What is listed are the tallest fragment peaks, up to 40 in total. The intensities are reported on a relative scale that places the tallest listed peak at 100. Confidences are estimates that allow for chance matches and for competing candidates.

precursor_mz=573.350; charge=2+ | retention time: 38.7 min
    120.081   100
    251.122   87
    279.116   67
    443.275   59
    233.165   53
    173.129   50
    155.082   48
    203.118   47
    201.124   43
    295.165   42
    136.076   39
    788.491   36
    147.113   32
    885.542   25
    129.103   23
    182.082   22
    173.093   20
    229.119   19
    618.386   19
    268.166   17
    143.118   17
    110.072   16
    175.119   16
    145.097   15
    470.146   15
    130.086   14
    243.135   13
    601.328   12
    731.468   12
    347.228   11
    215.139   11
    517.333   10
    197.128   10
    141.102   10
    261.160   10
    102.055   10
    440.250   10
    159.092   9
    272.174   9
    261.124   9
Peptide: LFPGITAVTVK 99%
Theoretical neutral mass: 1144.6856 Da
Share of listed intensity explained: 40%
Residues the ladder does not order: L1-F2, A7-V8, T9-V10
Fragment annotation: 120.081 (Imm-F) | 129.103 (y1-18) | 130.086 (y1-17) | 147.113 (y1) | 233.165 (a2) | 261.160 (b2) | 268.166 (PGI internal) | 347.228 (y3) | 440.250 (PGITA internal) | 443.275 (y9^2) | 517.333 (y5) | 618.386 (y6) | 731.468 (y7) | 788.491 (y8) | 885.542 (y9)

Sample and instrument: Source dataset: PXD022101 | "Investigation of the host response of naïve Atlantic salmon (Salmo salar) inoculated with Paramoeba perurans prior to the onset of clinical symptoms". Organism of origin: Salmo salar. Serum diluted in Tris/SDS buffer, reduced with DTT, FASP clean-up, iodoacetamide alkylation, trypsin digestion, C18 StageTip desalting; 60 min C18 nanoLC gradient, Q Exactive data-dependent top-12 HCD, label-free. Sample details: material: blood serum. The peptides come from proteins digested with trypsin. Setup: Q Exactive, HCD.